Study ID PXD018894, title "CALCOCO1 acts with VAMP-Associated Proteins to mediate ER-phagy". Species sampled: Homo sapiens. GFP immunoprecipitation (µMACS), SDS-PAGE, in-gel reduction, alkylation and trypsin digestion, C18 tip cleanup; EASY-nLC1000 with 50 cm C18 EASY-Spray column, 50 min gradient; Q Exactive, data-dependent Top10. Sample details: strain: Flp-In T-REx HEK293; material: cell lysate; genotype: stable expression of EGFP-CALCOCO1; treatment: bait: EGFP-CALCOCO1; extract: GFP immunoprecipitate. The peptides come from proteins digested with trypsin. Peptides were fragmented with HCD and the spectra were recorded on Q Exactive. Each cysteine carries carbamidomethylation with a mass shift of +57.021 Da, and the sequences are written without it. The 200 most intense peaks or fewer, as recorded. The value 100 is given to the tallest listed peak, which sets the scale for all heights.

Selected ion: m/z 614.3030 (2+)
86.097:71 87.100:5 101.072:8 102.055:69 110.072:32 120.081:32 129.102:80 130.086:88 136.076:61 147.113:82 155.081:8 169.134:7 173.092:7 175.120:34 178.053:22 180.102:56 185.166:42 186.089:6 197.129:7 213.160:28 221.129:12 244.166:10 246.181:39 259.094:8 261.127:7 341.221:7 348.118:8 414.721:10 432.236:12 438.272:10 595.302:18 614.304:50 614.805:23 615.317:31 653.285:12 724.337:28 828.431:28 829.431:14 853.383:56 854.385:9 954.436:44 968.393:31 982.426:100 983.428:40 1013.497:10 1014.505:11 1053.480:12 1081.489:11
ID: RFQYEEEVK
Estimated probability: 99%
Other contenders: -
Mods: none; Formula: C55H82N14O18; Monoisotopic mass: 1226.5932 Da; Precursor mass error: -1.4 ppm; Intensity explained: 62%; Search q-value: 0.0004; From protein: Crooked neck-like protein 1 (CRNKL1, Q9BZJ0); Residues: 477-485; Measured neutral mass: 1226.591 Da; Order not shown by the fragments: R1-Q3
Ions assigned:
| m/z | ion |
|---|---|
| 147.113 | y_1 |
| 246.181 | y_2 |
| 432.236 | b_3 |
| 595.302 | b_4 |
| 724.337 | b_5 |
| 853.383 | b_6 |
| 982.426 | b_7 |
| 1081.489 | b_8 |
| 129.102 | y_1-H2O |
| 130.086 | y_1-NH3 |
| 1053.480 | y_8-H2O |
| 954.436 | a_7 |
| 614.304 | precursor++ |
| 259.094 | int. EE |
| 101.072 | imm(Q) |
| 102.055 | imm(E) |
| 120.081 | imm(F) |
| 136.076 | imm(Y) |
| 614.805 | precursor++ isotope |
| 854.385 | b_6 isotope |
| 983.428 | b_7 isotope |